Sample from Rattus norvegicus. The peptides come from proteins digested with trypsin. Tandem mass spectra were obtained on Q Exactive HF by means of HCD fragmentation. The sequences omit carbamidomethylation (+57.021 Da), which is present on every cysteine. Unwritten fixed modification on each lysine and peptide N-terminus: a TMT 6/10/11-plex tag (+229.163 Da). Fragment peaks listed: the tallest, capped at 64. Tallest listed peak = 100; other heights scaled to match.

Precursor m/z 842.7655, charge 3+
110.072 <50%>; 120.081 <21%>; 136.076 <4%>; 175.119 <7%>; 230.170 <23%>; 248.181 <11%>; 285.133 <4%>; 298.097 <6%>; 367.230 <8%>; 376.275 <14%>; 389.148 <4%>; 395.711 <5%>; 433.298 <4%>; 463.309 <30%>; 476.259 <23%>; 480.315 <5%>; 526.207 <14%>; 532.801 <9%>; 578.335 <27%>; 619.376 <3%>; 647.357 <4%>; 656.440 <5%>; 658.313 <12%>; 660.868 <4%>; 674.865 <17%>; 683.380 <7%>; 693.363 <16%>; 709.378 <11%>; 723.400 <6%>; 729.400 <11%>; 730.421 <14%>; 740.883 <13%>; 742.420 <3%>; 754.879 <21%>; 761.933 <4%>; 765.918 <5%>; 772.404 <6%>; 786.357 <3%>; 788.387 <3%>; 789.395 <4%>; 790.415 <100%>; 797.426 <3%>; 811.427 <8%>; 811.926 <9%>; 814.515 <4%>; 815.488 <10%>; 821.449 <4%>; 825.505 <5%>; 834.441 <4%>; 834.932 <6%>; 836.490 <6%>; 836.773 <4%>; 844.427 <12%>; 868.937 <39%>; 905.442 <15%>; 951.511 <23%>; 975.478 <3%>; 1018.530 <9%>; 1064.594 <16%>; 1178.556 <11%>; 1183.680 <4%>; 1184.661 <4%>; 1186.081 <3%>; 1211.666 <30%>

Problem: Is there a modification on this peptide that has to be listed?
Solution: Yes. Mods: deamidation on N14.

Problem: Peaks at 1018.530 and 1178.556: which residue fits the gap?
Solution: Gap: 160.026 | Match: cysteine (C) with carbamidomethylation | Residue mass: 160.031

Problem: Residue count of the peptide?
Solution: A total of 17 residues.

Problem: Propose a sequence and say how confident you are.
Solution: HLNEIDLFHCIDPN[Deamidated]DSK, 99%

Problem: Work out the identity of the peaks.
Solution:
imm(H)	110.072
imm(F)	120.081
tag ion	230.170
int FH	285.133
int HC	298.097
b1	367.230
y1	376.275
int CID	389.148
y5(2+)	395.711
y2	463.309
b6(2+)	476.259
b2	480.315
int HCID	526.207
b7(2+)	532.801
y3	578.335
y9(2+)	658.313
b9(2+)	674.865
y4	693.363
b4	723.400
b10(2+)	754.879
y5-18	772.404
y11(2+)	788.387
y5	790.415
b11(2+)	811.427
b11(2+) iso1	811.926
b5	836.490
b12(2+)	868.937
y6	905.442
b6	951.511
y7	1018.530
b7	1064.594
y8	1178.556
b8	1211.666

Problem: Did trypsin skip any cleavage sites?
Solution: It has none.

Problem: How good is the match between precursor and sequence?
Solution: Error in ppm: +4.8 (calculated m/z 842.7615).

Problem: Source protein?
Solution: Prostaglandin E synthase 3 (Ptges3, P83868), residues 49 to 65.

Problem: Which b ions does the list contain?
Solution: b1, b2, b4, b5, b6, b7, b8, b9, b10, b11 and b12.